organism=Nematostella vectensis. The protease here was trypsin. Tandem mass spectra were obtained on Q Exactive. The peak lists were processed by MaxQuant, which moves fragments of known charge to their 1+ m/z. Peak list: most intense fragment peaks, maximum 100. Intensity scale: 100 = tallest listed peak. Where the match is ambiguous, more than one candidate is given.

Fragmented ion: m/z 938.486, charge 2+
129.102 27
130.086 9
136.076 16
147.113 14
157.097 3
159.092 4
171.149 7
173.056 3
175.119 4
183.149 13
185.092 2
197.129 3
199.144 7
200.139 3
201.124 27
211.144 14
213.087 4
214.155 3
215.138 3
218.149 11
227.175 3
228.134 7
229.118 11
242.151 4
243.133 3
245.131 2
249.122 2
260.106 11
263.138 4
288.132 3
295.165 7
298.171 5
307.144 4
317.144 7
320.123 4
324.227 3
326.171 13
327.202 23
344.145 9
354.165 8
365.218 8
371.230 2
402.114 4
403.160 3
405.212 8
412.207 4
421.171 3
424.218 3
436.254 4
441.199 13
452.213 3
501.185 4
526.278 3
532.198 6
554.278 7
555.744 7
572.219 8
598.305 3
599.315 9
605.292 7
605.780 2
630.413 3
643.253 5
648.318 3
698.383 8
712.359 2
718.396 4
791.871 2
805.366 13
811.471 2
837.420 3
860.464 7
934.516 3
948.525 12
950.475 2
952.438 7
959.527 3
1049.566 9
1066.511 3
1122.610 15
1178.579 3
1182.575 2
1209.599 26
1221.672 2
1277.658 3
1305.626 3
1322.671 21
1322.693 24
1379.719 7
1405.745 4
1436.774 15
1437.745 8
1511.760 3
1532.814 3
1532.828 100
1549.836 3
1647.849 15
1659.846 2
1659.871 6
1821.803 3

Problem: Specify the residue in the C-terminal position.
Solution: K (lysine).

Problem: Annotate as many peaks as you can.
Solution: 129.102 -> y1-H2O | 130.086 -> y1-NH3 | 136.076 -> imm(Y) | 147.113 -> y1 | 183.149 -> int(PL-CO) | 185.092 -> int(DP-CO) | 200.139 -> y2-H2O | 201.124 -> a2 | 211.144 -> int(PL) | 213.087 -> int(DP) | 218.149 -> y2 | 227.175 -> int(LL) | 229.118 -> b2 | 263.138 -> int(VY) | 324.227 -> int(PLL) | 326.171 -> int(IDP) | 344.145 -> b3 | 365.218 -> y3 | 436.254 -> y4 | 441.199 -> b4 | 554.278 -> b5 | 599.315 -> y5 | 698.383 -> y6 | 718.396 -> y12 2+ | 811.471 -> y7 | 948.525 -> y8 | 1049.566 -> y9 | 1178.579 -> b10 | 1209.599 -> y10 | 1277.658 -> b11 | 1322.693 -> y11 | 1511.760 -> b13 | 1532.828 -> y13 | 1647.849 -> y14

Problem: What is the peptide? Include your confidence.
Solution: DIDPLLC[Carbamidomethyl]THIVYAFAK
Probability: 0.99

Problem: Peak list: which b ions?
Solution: b2, b3, b4, b5, b10, b11 and b13.

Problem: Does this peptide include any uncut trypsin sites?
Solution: The peptide contains none.

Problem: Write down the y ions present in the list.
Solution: y1, y2, y3, y4, y5, y6, y7, y8, y9, y10, y11, y12, y13 and y14.